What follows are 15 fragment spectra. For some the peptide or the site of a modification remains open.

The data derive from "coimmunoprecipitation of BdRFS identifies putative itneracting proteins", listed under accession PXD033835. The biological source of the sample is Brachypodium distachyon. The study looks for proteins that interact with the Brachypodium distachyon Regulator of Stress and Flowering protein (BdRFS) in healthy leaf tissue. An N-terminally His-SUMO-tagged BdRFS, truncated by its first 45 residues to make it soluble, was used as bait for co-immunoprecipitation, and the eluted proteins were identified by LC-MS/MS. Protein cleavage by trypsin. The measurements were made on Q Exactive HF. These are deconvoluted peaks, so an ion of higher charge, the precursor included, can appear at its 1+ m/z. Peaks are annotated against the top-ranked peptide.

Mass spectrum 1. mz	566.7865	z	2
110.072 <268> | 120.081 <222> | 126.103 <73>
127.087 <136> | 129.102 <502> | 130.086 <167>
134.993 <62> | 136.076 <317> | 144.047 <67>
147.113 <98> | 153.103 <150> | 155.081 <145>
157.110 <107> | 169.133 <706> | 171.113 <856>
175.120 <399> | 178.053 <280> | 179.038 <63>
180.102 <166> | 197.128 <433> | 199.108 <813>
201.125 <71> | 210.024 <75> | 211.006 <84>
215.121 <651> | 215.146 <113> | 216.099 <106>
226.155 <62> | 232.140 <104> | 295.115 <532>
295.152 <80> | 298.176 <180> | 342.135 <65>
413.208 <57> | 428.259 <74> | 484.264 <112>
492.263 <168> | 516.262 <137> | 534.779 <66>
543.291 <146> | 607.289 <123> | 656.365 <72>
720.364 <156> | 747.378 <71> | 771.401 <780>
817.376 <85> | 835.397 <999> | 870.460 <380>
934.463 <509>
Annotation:
y7: 835.40
a2: 171.11
b2: 199.11
y7-CH4SO: 771.40
y8: 934.46
y1: 175.12
b3: 298.18
y4: 492.26
y6: 720.36
y5-CH4SO: 543.29
y9²⁺: 516.26
y5: 607.29
y9-CH4SO²⁺: 484.26
y1-H2O: 157.11
y2: 232.14
y7-H2O: 817.38
y4-CH4SO: 428.26
b4: 413.21
ID: TPVS(+27.99)LDM(+15.99)LGR (fairly confident, 90%)
Mods: formylation on S4 and oxidation on M7

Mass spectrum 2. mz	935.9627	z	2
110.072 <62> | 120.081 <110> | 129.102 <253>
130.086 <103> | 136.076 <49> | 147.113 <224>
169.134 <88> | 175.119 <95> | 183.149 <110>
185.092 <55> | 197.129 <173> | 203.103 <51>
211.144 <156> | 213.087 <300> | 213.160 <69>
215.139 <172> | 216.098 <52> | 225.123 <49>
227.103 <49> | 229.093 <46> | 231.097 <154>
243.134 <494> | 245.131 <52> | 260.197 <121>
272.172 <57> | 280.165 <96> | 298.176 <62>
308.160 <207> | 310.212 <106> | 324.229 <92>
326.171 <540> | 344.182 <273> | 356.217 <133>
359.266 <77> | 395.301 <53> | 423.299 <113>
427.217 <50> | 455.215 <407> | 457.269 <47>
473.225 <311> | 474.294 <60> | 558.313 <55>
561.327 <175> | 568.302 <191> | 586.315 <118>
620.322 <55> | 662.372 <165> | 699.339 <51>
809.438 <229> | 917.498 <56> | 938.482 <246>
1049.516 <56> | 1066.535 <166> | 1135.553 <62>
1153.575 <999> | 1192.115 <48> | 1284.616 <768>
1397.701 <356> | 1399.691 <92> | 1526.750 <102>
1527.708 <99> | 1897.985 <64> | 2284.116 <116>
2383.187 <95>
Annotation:
y10: 1153.58
y11: 1284.62
b3-H2O: 326.17
internal LE: 243.13
b4-H2O: 455.22
y12: 1397.70
b4: 473.23
b2-H2O: 213.09
b3: 344.18
y1-H2O: 129.10
y8: 938.48
y7: 809.44
y1: 147.11
b5-H2O: 568.30
y5: 561.33
internal TL-H2O: 197.13
internal TL: 215.14
y9: 1066.54
y6: 662.37
b2: 231.10
internal LEL: 356.22
y2: 260.20
b5: 586.32
imm. F: 120.08
y1-NH3: 130.09
y13: 1526.75
y3: 359.27
internal VI: 213.16
y10-H2O: 1135.55
y4: 474.29
y9-NH3: 1049.52
a5: 558.31
internal LM: 245.13
internal SQ: 216.10
a2: 203.10
internal LE-H2O: 225.12
y4-NH3: 457.27
ID: ETLELMSQEFTSDVIK via the M+1 peak (confident, 99%)
Mods: none | Protein's organism: Brachypodium distachyon

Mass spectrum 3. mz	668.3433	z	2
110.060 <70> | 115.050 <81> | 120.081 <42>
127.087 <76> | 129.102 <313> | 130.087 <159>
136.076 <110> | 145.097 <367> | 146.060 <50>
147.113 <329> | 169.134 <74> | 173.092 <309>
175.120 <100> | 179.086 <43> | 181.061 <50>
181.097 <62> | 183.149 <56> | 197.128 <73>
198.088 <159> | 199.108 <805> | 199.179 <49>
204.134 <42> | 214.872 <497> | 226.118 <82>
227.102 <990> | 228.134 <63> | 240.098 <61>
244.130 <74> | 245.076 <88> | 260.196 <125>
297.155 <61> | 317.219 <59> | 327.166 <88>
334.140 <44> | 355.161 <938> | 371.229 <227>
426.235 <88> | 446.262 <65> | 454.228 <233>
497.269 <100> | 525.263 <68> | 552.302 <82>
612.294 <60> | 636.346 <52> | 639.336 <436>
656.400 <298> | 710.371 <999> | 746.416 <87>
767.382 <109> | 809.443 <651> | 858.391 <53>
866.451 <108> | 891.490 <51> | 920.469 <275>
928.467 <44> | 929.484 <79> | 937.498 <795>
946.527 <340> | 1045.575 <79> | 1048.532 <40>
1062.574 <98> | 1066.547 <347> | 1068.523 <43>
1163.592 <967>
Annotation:
y6: 710.37
internal PE: 227.10
y10: 1163.59
internal PEQ: 355.16
internal TP: 199.11
y8: 937.50
y7: 809.44
y5: 639.34
a2: 145.10
y9: 1066.55
y1: 147.11
y1-H2O: 129.10
b2: 173.09
y8-NH3: 920.47
internal PEQV: 454.23
y3-H2O: 371.23
y1-NH3: 130.09
y2: 260.20
imm. Y: 136.08
y4: 552.30
y9-NH3²⁺: 525.26
internal QV: 228.13
internal TP-H2O: 181.10
internal PEQVAS: 612.29
y9-H2O: 1048.53
ID: ATPEQVASYT(+27.99)LK (fairly confident, 85%) / other (doubtful, 15%)
Mods: formylation on T10 | Protein's organism: Brachypodium distachyon

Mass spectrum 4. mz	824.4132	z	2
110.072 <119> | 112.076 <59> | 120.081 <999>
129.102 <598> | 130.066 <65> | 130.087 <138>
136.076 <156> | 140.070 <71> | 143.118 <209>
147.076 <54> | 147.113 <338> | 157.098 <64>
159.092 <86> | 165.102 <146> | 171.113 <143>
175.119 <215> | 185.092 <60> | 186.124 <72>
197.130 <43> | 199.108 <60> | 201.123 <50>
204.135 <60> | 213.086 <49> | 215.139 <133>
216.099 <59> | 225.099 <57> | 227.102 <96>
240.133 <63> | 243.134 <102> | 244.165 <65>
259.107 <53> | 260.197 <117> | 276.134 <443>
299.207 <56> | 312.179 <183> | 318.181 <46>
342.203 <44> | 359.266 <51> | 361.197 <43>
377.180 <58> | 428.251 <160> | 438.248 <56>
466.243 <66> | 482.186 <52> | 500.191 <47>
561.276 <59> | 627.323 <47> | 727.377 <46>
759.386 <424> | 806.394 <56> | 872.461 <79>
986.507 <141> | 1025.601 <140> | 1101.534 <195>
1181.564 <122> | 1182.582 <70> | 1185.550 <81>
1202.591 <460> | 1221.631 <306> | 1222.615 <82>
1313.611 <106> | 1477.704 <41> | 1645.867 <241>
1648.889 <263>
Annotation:
imm. F: 120.08
y1-H2O: 129.10
y11: 1202.59
internal FQ: 276.13
y7: 759.39
y1: 147.11
a2: 143.12
y10: 1101.53
b2: 171.11
y9: 986.51
y1-NH3: 130.09
y2: 260.20
y12-NH3: 1313.61
y11-NH3: 1185.55
y8: 872.46
internal FQT: 377.18
y3: 359.27
internal IS: 201.12
b3: 318.18
y13: 1477.70
ID: GIFQTDNISD(-18.01)ESVIK (doubtful, 30%) / GIFQTDNIS(-18.01)DESVIK (doubtful, 25%) / GIFQTDNISDES(-18.01)VIK (doubtful, 25%) / GIFQTDNISDE(-18.01)SVIK (doubtful, 10%)
The peaks do not settle the modification site.
Protein's organism: Brachypodium distachyon

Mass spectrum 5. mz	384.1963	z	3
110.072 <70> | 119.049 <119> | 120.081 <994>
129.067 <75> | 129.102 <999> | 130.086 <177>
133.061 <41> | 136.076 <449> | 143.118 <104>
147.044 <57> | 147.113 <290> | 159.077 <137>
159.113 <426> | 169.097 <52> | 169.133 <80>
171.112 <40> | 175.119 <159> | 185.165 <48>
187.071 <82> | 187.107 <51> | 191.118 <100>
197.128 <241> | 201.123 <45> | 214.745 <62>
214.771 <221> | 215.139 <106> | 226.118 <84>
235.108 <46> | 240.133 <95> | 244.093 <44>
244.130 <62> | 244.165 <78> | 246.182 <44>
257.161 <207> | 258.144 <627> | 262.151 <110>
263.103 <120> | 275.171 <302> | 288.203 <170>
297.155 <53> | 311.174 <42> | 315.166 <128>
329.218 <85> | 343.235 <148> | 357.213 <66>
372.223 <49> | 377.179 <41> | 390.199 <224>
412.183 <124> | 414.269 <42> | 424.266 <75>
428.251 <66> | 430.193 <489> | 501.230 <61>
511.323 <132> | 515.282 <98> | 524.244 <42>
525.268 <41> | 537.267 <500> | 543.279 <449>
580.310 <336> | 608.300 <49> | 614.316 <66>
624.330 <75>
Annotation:
y1-H2O: 129.10
imm. F: 120.08
y2-NH3: 258.14
y4: 537.27
b4: 430.19
b5: 543.28
y2: 275.17
y1: 147.11
y3: 390.20
y2-H2O: 257.16
y1-NH3: 130.09
a2: 159.08
b3: 315.17
b4-H2O: 412.18
internal FD: 263.10
a5: 515.28
b2: 187.07
internal AKDI: 428.25
b6: 614.32
internal KDI: 357.21
internal KD: 244.13
b3-H2O: 297.16
y5: 608.30
internal FD-CO: 235.11
internal DQ: 244.09
b5-H2O: 525.27
ID: DAKDIAFDQK (confident, 99%)
Mods: none | Protein's organism: Brachypodium distachyon

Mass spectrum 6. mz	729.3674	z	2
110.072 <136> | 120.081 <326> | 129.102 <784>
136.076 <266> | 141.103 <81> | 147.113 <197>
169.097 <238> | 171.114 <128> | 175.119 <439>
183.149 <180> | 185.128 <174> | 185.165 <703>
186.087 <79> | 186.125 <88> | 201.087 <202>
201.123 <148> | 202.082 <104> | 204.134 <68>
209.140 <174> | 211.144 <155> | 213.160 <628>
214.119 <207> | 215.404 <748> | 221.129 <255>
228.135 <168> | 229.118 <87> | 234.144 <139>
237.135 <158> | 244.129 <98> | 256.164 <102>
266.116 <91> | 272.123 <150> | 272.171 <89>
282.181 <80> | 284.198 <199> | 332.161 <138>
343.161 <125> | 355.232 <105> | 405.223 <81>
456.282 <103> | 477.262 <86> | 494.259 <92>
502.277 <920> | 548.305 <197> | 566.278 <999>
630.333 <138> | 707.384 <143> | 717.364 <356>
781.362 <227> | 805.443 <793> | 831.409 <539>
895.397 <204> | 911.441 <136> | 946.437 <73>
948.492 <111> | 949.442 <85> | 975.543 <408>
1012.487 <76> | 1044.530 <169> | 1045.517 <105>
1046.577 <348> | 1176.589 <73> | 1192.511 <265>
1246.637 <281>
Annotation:
y1: 175.12
imm. F: 120.08
imm. Y: 136.08
a2: 183.15
b2: 211.14
y6: 707.38
y8: 911.44
y9-CH4SO: 948.49
b9: 949.44
b3: 282.18
y9: 1012.49
ID: LPAYTGM(+15.99)AQFVSR via the M+1 peak (leaning, 80%) / other (doubtful, 20%)

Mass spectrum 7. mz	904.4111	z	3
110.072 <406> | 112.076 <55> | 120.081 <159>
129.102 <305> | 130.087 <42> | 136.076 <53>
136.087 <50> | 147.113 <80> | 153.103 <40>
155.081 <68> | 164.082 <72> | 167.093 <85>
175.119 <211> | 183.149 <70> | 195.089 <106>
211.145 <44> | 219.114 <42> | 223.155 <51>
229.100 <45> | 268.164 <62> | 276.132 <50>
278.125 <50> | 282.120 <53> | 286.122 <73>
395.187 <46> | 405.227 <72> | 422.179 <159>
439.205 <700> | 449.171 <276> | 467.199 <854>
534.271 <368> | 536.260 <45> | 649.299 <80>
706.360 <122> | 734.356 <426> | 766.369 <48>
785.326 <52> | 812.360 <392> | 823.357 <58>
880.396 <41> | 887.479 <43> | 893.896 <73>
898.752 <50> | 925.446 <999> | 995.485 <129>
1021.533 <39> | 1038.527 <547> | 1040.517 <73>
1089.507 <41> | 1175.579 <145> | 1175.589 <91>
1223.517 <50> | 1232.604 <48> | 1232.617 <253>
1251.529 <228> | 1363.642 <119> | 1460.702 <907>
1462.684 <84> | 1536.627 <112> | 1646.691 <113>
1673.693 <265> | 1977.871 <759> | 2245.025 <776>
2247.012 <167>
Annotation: none made
ID: no reliable match

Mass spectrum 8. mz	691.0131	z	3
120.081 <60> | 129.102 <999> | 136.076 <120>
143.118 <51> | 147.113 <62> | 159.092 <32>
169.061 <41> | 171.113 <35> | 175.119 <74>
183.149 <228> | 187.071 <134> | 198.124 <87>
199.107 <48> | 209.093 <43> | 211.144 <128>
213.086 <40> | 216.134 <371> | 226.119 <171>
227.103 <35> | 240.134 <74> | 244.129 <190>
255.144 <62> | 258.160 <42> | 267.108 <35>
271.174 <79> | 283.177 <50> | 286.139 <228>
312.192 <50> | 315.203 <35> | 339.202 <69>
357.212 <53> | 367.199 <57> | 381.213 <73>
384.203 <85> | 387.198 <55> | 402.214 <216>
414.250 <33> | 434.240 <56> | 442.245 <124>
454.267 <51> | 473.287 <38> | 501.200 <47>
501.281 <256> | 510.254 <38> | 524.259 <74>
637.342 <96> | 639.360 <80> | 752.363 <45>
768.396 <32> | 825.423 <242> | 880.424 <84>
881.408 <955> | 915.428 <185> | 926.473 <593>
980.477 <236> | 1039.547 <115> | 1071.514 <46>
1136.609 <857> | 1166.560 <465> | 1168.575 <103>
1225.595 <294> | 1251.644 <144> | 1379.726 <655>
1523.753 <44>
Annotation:
y11: 1225.60
b3: 286.14
y7: 915.43
b2: 187.07
imm. Y: 136.08
y10: 1168.58
y5: 637.34
y1: 175.12
y4: 524.26
y2-NH3: 255.14
b4-H2O: 367.20
y3: 387.20
y9: 1071.51
y6: 752.36
y15: 1523.75
b2-H2O: 169.06
ID: EGVVYGAGIGPGVYDIHS(+27.99)PR (fairly confident, 90%)
Mods: formylation on S18 | Protein's organism: Brachypodium distachyon

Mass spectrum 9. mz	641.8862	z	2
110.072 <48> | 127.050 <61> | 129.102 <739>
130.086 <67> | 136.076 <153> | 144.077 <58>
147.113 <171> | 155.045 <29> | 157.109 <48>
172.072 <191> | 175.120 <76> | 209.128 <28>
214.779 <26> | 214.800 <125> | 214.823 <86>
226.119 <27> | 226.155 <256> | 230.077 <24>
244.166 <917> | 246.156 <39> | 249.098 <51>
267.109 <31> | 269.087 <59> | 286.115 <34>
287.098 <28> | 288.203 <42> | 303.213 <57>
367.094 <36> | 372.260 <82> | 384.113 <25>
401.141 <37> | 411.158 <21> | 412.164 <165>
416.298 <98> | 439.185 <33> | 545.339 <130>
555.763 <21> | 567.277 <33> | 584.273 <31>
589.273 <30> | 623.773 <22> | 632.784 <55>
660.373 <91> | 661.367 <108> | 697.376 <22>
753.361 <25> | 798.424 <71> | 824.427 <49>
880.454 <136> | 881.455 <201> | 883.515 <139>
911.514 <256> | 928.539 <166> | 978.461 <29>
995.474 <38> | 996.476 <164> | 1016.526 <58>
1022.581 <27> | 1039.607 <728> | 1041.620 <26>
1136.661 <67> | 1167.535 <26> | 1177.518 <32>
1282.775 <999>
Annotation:
y2: 244.17
y1-H2O: 129.10
b9: 1039.61
b8: 911.51
y2-H2O: 226.16
y1: 147.11
a8: 883.52
y3: 372.26
b7: 798.42
y1-NH3: 130.09
b10: 1136.66
b9-NH3: 1022.58
b6: 697.38
ID: RPLLGC(+57.02)TIKPK (confident, 99%)
Mods: carbamidomethylation on C6

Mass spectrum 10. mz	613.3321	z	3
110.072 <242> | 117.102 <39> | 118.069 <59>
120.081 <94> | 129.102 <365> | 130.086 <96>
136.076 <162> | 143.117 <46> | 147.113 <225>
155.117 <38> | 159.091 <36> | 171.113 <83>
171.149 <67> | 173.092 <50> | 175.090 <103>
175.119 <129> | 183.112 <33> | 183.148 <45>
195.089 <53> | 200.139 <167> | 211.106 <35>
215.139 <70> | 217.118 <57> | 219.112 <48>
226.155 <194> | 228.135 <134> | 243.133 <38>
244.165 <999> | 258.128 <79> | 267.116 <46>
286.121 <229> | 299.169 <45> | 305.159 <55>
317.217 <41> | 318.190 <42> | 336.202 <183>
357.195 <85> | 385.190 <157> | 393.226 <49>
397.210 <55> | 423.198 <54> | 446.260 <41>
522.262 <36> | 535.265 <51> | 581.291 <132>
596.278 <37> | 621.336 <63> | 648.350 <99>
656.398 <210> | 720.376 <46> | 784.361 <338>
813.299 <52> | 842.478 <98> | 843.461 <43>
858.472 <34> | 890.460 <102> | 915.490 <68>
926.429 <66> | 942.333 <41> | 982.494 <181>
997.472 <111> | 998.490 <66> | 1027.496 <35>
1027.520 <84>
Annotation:
y1: 175.12
y17²⁺: 890.46
y5: 648.35
y8: 915.49
b4-NH3: 397.21
y4: 535.27
y7: 858.47
ID: GEKVPDGAPAGPILVC(+57.02)TR via the M+1 peak (doubtful, 35%) / other (leaning, 65%)

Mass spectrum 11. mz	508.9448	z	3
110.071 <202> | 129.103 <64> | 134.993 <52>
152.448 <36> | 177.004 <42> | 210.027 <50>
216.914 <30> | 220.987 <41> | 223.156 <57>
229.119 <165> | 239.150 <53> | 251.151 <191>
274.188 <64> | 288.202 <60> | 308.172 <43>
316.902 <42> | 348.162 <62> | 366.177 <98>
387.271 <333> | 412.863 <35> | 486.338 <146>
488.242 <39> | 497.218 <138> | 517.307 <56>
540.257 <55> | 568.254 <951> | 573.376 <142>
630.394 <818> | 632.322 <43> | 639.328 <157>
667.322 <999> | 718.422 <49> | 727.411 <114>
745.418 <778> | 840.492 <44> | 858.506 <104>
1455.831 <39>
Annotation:
b6: 667.32
b5: 568.25
y6: 630.39
y7: 745.42
y3: 387.27
imm. H: 110.07
b2: 251.15
internal LD: 229.12
a6: 639.33
y4: 486.34
y5: 573.38
b4: 497.22
y7-H2O: 727.41
y8: 858.51
b3: 366.18
b3-H2O: 348.16
y2: 288.20
a2: 223.16
a5: 540.26
y8-H2O: 840.49
ID: HLDMAVLDGSVVRL (confident, 99%)
Mods: none | Protein's organism: Brachypodium distachyon

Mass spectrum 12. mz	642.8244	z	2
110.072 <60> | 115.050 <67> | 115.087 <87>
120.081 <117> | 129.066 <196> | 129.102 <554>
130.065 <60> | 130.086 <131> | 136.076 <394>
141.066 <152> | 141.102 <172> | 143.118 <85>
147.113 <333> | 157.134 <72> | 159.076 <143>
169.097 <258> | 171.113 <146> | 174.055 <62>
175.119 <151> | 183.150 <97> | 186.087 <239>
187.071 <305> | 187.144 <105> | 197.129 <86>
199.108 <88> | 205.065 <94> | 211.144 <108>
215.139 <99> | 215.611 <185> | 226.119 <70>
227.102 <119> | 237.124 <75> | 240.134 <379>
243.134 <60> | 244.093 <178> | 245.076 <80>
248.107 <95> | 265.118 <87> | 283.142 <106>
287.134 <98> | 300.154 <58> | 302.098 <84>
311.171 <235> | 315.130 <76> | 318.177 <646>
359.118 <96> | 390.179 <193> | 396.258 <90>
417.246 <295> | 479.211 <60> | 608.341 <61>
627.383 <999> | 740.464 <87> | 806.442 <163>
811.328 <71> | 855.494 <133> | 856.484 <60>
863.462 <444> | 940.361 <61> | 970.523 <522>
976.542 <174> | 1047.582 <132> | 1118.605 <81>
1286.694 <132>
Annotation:
y6: 627.38
y3: 318.18
y1-H2O: 129.10
y9: 970.52
y1: 147.11
y4: 417.25
b3: 186.09
b2: 129.07
internal GGE: 244.09
y8: 855.49
y1-NH3: 130.09
a4: 287.13
internal GGED: 359.12
y7: 740.46
internal GED: 302.10
b4: 315.13
ID: AGGEDS(+27.99)LPLVGNK (fairly confident, 90%)
Mods: formylation on S6 | Protein's organism: Brachypodium distachyon

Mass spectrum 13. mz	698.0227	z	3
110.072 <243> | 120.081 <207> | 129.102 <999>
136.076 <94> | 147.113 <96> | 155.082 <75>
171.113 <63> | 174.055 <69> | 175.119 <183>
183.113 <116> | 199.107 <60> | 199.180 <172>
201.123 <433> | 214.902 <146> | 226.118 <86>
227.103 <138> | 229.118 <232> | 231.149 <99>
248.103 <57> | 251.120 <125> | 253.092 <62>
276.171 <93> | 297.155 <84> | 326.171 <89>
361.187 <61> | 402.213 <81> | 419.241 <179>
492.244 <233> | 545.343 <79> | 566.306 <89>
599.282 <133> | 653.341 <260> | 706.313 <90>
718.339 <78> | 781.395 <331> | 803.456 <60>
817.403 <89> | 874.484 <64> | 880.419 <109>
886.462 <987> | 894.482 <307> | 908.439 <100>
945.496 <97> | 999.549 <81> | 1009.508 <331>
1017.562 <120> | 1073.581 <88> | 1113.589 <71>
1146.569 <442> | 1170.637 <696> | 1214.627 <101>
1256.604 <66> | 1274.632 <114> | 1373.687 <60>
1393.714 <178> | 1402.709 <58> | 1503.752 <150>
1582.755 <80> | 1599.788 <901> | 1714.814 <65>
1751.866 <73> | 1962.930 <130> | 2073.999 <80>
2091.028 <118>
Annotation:
y7: 886.46
a2: 201.12
b2: 229.12
y1: 175.12
y13: 1503.75
y10: 1214.63
y8: 999.55
y4: 545.34
y9: 1113.59
internal LGW(+3.99): 361.19
y12: 1402.71
ID: EVLGW(+3.99)TSTTNLPEDLKER (fairly confident, 85%) / other (doubtful, 15%)
Mods: oxidation to kynurenine on W5 | Protein's organism: Brachypodium distachyon

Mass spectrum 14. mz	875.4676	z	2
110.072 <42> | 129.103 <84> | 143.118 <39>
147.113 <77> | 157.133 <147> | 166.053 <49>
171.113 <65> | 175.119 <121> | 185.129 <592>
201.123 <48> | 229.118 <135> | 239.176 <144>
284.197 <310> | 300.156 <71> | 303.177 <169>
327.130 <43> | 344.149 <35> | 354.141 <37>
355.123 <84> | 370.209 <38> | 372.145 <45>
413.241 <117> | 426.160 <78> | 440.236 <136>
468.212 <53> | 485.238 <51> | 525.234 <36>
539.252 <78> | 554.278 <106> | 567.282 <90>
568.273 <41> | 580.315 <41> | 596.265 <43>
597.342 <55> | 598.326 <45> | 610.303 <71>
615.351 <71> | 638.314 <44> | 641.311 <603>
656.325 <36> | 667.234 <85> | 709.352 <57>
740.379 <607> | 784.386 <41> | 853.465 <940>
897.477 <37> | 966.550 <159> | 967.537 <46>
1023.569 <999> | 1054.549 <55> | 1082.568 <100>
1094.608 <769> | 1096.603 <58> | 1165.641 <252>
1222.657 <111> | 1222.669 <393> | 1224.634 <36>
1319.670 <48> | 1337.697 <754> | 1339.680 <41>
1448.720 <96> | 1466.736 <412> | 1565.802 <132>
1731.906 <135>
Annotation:
y10: 1023.57
y8: 853.47
y11: 1094.61
y14: 1337.70
y7: 740.38
y6: 641.31
b2: 185.13
y15: 1466.74
y13: 1222.67
b3: 284.20
y12: 1165.64
y3: 303.18
y9: 966.55
a2: 157.13
y4: 440.24
internal VE: 229.12
y16: 1565.80
y1: 175.12
b4: 413.24
y5: 554.28
y15-H2O: 1448.72
b6-H2O: 567.28
internal AVE: 300.16
internal AV: 171.11
b8-H2O: 709.35
internal VE-CO: 201.12
y14-H2O: 1319.67
b7-H2O: 638.31
imm. H: 110.07
b9: 784.39
internal AV-CO: 143.12
b10: 897.48
b7: 656.33
ID: LAVEN(+0.98)GAAGIIVSNHGAR (confident, 99%)
Mods: deamidation on N5

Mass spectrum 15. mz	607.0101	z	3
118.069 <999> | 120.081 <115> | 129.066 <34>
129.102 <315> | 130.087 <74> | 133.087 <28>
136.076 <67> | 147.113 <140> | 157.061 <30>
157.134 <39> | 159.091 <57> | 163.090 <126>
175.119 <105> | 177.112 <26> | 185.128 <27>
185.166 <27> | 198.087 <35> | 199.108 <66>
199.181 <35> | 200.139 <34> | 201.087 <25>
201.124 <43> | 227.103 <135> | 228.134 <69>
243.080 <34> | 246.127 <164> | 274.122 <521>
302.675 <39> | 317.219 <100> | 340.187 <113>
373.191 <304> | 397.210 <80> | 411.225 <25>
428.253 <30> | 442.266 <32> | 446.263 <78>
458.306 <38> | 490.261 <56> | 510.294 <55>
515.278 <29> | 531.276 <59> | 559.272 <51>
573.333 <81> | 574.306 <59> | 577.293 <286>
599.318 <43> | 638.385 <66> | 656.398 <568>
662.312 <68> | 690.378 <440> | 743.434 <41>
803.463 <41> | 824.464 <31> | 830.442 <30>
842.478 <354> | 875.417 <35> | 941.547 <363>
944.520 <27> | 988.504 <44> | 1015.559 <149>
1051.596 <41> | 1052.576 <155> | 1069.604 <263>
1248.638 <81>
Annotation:
y6: 690.38
y5: 577.29
b10: 1015.56
y1: 175.12
b3: 228.13
imm. Y: 136.08
y4: 490.26
y7: 803.46
b2: 129.07
a3: 200.14
b5: 442.27
b9: 944.52
ID: AGVTLKPYNAILSSVER via the M+1 peak (confident, 99%)
Mods: none | Protein's organism: Brachypodium distachyon